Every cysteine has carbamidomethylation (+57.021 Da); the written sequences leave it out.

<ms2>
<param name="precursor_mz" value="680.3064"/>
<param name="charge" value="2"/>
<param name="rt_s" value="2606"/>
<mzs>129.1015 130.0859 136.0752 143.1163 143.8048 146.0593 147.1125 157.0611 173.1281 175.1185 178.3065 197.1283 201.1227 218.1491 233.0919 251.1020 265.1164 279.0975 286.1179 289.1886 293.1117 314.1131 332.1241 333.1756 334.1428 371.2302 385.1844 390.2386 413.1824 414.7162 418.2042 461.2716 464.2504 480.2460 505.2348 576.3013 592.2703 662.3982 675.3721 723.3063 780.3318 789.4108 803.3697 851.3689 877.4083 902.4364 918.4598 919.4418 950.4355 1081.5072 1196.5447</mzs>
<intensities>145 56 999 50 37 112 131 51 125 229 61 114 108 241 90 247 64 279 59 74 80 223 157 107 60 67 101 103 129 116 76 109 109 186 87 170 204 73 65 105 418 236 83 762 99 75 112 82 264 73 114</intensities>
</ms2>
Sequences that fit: {"YDYENVDATAAK": "confident"}
Modified residues: none
Chemical formula: C59H86N14O23
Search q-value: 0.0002
Residues the ladder does not order: none
Identified fragments: y1 (147.1125); y2 (218.1491); y3 (289.1886); y4 (390.2386); y5 (461.2716); y6 (576.3013); y7 (675.3721); y8 (789.4108); y9 (918.4598); y10 (1081.5072); y11 (1196.5447); b2 (279.0975); y1-H2O (129.1015); y1-NH3 (130.0859); y2-NH3 (201.1227); a2 (251.1020); imm. Y (136.0752)

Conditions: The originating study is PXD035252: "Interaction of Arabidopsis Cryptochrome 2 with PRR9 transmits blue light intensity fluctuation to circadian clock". organism=Arabidopsis thaliana. The proteins had been digested by trypsin. Mass spectrometer Orbitrap Fusion Lumos, fragmentation HCD.